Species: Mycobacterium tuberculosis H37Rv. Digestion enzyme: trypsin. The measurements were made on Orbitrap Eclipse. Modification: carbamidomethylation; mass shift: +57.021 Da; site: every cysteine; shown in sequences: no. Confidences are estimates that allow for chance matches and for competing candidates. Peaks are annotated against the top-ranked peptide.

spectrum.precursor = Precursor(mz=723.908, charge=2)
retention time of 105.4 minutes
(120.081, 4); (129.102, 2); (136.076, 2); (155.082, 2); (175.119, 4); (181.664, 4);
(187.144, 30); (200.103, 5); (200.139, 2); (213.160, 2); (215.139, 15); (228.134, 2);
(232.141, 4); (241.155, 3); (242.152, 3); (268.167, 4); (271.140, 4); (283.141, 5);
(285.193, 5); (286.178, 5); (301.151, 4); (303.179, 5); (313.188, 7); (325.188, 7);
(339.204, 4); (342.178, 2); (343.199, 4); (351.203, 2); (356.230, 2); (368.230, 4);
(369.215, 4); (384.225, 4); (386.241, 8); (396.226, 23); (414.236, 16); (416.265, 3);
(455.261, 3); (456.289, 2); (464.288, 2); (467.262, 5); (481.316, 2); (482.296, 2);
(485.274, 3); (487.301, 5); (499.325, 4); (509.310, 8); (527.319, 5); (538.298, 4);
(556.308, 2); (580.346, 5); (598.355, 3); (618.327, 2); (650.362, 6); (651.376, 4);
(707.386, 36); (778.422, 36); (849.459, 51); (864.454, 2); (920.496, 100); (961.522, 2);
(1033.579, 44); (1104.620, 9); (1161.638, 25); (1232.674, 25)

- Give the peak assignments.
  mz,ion
175.12,y1 +R
232.14,y2 +G
303.18,y3 +A
416.27,y4 +L
487.30,y5 +A
650.36,y6 +Y
707.39,y7 +G
778.42,y8 +A
849.46,y9 +A
920.50,y10 +A
1033.58,y11 +I
1104.62,y12 +A
1161.64,y13 +G
1232.67,y14 +A
215.14,b2 +TL
286.18,b3 +A
343.20,b4 +G
414.24,b5 +A
527.32,b6 +I
598.36,b7 +A
268.17,b3-H2O
325.19,b4-H2O
396.23,b5-H2O
509.31,b6-H2O
580.35,b7-H2O
187.14,a2
386.24,a5
499.33,a6
200.10,internal AGA
242.15,internal LAG
271.14,internal AAAG
313.19,internal LAGA
136.08,Imm-Y

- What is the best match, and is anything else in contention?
  TLAGAIAAAGYALAGR
Confidence: near certain
Other contenders: n/a

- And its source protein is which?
  Protein translocase subunit SecA 2 (secA2, P9WGP3), residues 146 to 161.

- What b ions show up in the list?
  b2, b3, b4, b5, b6 and b7.

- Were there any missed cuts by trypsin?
  None present.

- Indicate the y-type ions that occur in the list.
  y1, y2, y3, y4, y5, y6, y7, y8, y9, y10, y11, y12, y13 and y14.